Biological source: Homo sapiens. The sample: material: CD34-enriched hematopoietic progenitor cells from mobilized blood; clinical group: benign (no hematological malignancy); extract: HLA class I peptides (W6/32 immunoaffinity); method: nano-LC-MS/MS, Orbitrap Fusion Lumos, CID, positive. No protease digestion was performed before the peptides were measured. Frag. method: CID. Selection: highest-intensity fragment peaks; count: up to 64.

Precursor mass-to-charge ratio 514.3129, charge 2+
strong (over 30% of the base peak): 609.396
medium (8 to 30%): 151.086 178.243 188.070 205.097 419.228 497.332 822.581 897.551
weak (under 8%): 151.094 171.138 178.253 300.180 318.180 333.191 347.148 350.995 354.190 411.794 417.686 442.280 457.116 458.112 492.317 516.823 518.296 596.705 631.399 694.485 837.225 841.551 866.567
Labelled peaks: 609.396: b6, 419.228: y3, 205.097: y1, 518.296: y4, 492.317: b5-H2O, 318.180: y2
Candidate: LTPVVVTLW - secure
Mods: none
Calculated monoisotopic mass: 1026.6114 Da
Mass error: -0.1 ppm
Bond coverage: 4 of 8
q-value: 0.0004
Taxon: Homo sapiens
Measured neutral mass: 1026.611 Da